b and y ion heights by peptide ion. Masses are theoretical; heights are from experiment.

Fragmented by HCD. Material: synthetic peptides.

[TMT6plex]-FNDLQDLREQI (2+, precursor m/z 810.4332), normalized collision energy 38
132.10 = 1 y1
260.16 = 2 y2
377.24 = 17 b1
389.20 = 2 y3
491.28 = 10 b2
545.30 = 35 y4
606.31 = 60 b3
616.34 = 11 b8^2
658.39 = 100 y5
680.86 = 5 b9^2
719.39 = 19 b4
744.89 = 5 b10^2
773.42 = 6 y6
847.45 = 13 b5
901.47 = 10 y7
962.48 = 60 b6
1014.56 = 27 y8
1075.56 = 5 b7
1129.58 = 5 y9
1243.63 = 9 y10

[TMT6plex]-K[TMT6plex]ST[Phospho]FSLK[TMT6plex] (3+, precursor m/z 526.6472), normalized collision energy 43
294.22 = 24 b1^2
337.73 = 11 b2^2
376.28 = 100 y1
428.24 = 7 b3^2
489.36 = 38 y2
576.39 = 37 y3
587.43 = 10 b1
723.46 = 26 y4

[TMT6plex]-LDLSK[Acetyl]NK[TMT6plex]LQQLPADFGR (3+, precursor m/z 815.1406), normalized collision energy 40
175.12 = 25 y1
232.14 = 5 y2
343.25 = 17 b1
379.21 = 100 y3
458.28 = 52 b2
494.24 = 5 y4
571.37 = 10 b3
650.41 = 17 b7^2
658.40 = 9 b4
662.33 = 31 y6
706.95 = 8 b8^2
770.98 = 11 b9^2
775.41 = 9 y7
828.50 = 7 b5
835.01 = 16 b10^2
891.55 = 2 b11^2
903.47 = 6 y8
942.55 = 7 b6
993.57 = 2 y15^2
1031.53 = 6 y9
1033.11 = 2 b14^2
1135.15 = 3 b16^2

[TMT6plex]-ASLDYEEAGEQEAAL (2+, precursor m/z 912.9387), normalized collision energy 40
132.10 = 5 y1
203.14 = 4 y2
301.21 = 19 b1
388.24 = 16 b2
501.32 = 16 b3
616.35 = 100 b4
779.41 = 41 b5
908.46 = 52 b6
1037.50 = 37 b7
1108.54 = 11 b8
1165.56 = 8 b9
1294.60 = 6 b10

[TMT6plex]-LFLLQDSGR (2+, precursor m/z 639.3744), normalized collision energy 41
175.12 = 24 y1
232.14 = 5 y2
319.17 = 100 y3
343.25 = 36 b1
434.20 = 6 y4
490.32 = 42 b2
562.26 = 6 y5
603.41 = 55 b3
675.34 = 11 y6
716.49 = 22 b4
788.43 = 13 y7
844.55 = 7 b5
935.49 = 27 y8
959.58 = 19 b6
1046.61 = 1 b7

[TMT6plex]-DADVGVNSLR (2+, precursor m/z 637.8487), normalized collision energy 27
175.12 = 52 y1
288.20 = 4 y2
345.20 = 40 b1
375.24 = 5 y3
416.23 = 8 b2
489.28 = 2 y4
531.26 = 100 b3
630.33 = 19 b4
645.37 = 10 y6
687.35 = 11 b5
744.44 = 58 y7
786.42 = 12 b6
859.46 = 3 y8
900.46 = 6 b7
930.50 = 16 y9
1100.58 = 8 b9

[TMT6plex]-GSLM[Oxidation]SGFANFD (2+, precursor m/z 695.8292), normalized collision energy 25
281.11 = 100 y2
374.22 = 2 b2
395.16 = 24 y3
466.19 = 12 y4
487.31 = 12 b3
634.34 = 59 b4
721.38 = 22 b5
778.40 = 83 b6
925.47 = 85 b7
996.50 = 81 b8
1110.55 = 66 b9

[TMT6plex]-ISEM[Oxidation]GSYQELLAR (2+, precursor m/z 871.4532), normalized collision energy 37
175.12 = 89 y1
246.16 = 15 y2
343.25 = 100 b1
359.24 = 13 y3
430.29 = 34 b2
472.32 = 51 y4
559.33 = 50 b3
601.37 = 9 y5
706.36 = 4 b4
729.43 = 11 y6
763.39 = 5 b5
850.42 = 15 b6
892.49 = 21 y7
979.52 = 11 y8
1013.48 = 8 b7
1036.54 = 43 y9
1270.58 = 8 b9
1312.62 = 4 y11
1383.67 = 5 b10
1399.65 = 5 y12

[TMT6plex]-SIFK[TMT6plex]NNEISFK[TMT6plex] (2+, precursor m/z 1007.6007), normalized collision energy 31
317.20 = 45 b1
376.28 = 100 y1
430.29 = 31 b2
523.34 = 55 y2
577.35 = 32 b3
610.38 = 89 y3
646.37 = 23 b7^2
702.92 = 20 b8^2
719.43 = 22 y8^2
723.46 = 60 y4
746.43 = 17 b9^2
792.96 = 29 y9^2
819.97 = 11 b10^2
849.50 = 53 y10^2
852.50 = 19 y5
934.61 = 48 b4
966.55 = 35 y6
1048.66 = 31 b5
1080.59 = 56 y7
1162.70 = 35 b6
1291.74 = 62 b7
1404.83 = 57 b8
1437.85 = 16 y8
1491.86 = 32 b9
1584.92 = 17 y9
1638.93 = 29 b10

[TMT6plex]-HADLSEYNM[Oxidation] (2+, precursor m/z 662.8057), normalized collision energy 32
166.05 = 36 y1
280.10 = 27 y2
333.69 = 10 b4^2
367.23 = 13 b1
377.21 = 12 b5^2
438.27 = 8 b2
441.73 = 15 b6^2
443.16 = 6 y3
523.26 = 5 b7^2
553.29 = 48 b3
666.38 = 38 b4
753.41 = 32 b5
882.45 = 100 b6
1045.52 = 31 b7
1159.56 = 20 b8

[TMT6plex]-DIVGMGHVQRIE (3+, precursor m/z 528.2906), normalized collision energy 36
261.14 = 6 y2
345.20 = 37 b1
391.22 = 39 y6^2
417.25 = 14 y3
419.73 = 16 y7^2
458.28 = 52 b2
470.25 = 39 b7^2
545.30 = 82 y4
557.35 = 30 b3
614.37 = 92 b4
619.84 = 7 y11^2
644.37 = 100 y5
745.41 = 34 b5
781.43 = 22 y6
802.43 = 85 b6
838.45 = 36 y7
969.49 = 7 y8
1026.51 = 14 y9

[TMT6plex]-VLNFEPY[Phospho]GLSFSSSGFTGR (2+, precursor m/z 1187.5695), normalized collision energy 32
175.12 = 9 y1
232.14 = 7 y2
329.24 = 63 b1
333.19 = 7 y3
442.32 = 38 b2
480.26 = 3 y4
537.28 = 10 y5
556.37 = 40 b3
624.31 = 7 y6
703.43 = 33 b4
711.34 = 7 y7
771.83 = 7 y14^2
798.37 = 11 y8
832.48 = 100 b5
929.53 = 3 b6
945.44 = 8 y9
1032.47 = 11 y10
1145.56 = 3 y11
1172.56 = 5 b7
1202.58 = 7 y12
1229.58 = 3 b8
1342.66 = 6 b9
1542.66 = 48 y14
1576.77 = 2 b11
1671.71 = 3 y15
1818.77 = 6 y16
1932.82 = 4 y17

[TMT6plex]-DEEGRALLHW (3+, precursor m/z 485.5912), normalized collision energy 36
205.10 = 16 y1
342.16 = 15 y2
345.20 = 10 b1
408.71 = 19 b5^2
426.75 = 2 y7^2
444.22 = 20 b6^2
474.24 = 15 b2
500.77 = 85 b7^2
557.31 = 100 b8^2
603.28 = 17 b3
625.84 = 33 b9^2
639.36 = 2 y5
660.30 = 4 b4
816.40 = 3 b5
887.44 = 2 b6
1000.53 = 9 b7
1113.61 = 11 b8